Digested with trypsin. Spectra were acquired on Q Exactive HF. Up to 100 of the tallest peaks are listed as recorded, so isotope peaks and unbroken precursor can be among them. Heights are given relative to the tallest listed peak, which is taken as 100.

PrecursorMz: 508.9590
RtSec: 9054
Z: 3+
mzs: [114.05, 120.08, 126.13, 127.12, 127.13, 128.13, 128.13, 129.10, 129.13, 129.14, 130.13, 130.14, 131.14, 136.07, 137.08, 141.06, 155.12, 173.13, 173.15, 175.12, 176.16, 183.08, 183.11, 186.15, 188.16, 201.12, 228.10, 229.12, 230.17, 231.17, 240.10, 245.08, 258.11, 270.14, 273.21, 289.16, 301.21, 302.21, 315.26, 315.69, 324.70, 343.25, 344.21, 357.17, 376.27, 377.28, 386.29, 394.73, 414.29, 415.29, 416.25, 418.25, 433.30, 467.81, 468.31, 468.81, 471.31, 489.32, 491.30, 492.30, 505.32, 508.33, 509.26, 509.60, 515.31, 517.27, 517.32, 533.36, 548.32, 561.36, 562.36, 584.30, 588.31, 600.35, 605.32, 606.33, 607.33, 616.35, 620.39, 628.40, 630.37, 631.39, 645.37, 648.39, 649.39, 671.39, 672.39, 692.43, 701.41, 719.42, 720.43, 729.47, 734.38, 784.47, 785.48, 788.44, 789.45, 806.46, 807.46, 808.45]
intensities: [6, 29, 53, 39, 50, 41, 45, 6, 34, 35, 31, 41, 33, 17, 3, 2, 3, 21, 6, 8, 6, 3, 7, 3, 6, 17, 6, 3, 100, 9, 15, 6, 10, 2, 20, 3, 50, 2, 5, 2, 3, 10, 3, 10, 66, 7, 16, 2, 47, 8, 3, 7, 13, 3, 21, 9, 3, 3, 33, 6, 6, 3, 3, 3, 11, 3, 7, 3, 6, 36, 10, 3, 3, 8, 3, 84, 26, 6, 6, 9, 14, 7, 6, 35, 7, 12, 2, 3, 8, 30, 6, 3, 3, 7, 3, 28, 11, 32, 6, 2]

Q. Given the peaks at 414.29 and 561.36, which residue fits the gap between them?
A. The residue matching the gap of 147.07 is phenylalanine (F), residue mass 147.07.

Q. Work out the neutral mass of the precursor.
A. Subtract 1.00728 from the m/z and multiply the result by 3: 1523.855 Da.

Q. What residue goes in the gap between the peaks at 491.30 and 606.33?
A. The difference is 115.03, which corresponds to aspartate (D), residue mass 115.03.

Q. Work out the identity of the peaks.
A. 376.27 -> y1; 491.30 -> y2; 606.33 -> y3; 301.21 -> b1; 414.29 -> b2; 561.36 -> b3; 648.39 -> b4; 719.42 -> b5; 806.46 -> b6; 588.31 -> y3-H2O; 630.37 -> b4-H2O; 701.41 -> b5-H2O; 788.44 -> b6-H2O; 273.21 -> a1; 386.29 -> a2; 533.36 -> a3; 620.39 -> a4; 173.13 -> internal SI-CO; 183.11 -> internal SI-H2O; 201.12 -> internal SI; 229.12 -> internal ID; 120.08 -> immonium F; 230.17 -> whole tag; 126.13 -> reporter; 127.12 -> reporter; 127.13 -> reporter; 128.13 -> reporter; 128.13 -> reporter; 129.13 -> reporter; 129.14 -> reporter; 130.13 -> reporter; 130.14 -> reporter; 131.14 -> reporter; 231.17 -> whole tag M+1; 302.21 -> b1 M+1; 377.28 -> y1 M+1; 415.29 -> b2 M+1; 492.30 -> y2 M+1; 562.36 -> b3 M+1; 607.33 -> y3 M+1; 649.39 -> b4 M+1; 720.43 -> b5 M+1; 789.45 -> b6-H2O M+1; 807.46 -> b6 M+1

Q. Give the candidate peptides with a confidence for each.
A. (+229.16)-AIFSASIDDK(+229.16) - 99%

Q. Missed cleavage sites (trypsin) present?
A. Zero.